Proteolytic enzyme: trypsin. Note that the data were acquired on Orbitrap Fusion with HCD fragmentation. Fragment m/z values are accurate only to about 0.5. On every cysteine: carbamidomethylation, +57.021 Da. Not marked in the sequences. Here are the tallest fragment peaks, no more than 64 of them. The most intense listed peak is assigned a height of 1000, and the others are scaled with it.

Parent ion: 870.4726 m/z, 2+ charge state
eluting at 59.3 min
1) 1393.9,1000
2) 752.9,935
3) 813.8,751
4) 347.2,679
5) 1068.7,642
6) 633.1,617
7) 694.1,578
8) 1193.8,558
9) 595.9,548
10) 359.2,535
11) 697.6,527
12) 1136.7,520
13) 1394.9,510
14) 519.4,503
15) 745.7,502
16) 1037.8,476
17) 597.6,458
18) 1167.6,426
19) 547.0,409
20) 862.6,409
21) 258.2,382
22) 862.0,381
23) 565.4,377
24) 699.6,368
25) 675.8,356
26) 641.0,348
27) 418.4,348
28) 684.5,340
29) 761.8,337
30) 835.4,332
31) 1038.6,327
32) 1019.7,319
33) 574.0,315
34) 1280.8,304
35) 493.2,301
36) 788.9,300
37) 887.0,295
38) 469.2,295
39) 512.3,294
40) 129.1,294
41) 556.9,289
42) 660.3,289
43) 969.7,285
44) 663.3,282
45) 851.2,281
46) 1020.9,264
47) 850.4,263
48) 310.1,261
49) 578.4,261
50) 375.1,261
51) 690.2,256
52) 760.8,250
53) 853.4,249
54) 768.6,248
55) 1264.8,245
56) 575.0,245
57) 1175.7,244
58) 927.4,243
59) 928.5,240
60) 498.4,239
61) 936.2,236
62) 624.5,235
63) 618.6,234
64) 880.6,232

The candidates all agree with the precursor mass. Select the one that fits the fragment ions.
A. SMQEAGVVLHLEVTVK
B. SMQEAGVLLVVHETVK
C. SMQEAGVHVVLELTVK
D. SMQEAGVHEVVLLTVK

Candidate D. Matched b and y ions stand at 13 for A, 12 for B, 15 for C and 17 for D.

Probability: 99%
Fragment ions: y9 = 1037.8, y9^2+ = 519.4, y10 = 1136.7, y11 = 1193.8, y11^2+ = 597.6, y12 = 1264.8, y12^2+ = 633.1, y13 = 1393.9, y14^2+ = 761.8, b9 = 969.7, b10 = 1068.7, b11 = 1167.6, b12 = 1280.8, b12^2+ = 641.0, y1-H2O = 129.1, y11-H2O = 1175.7, y3 or b3 = 347.2, y13^2+ or b13^2+ = 697.6, prec-H2O^2+ = 862.0, y9 iso1 = 1038.6, y13 iso1 = 1394.9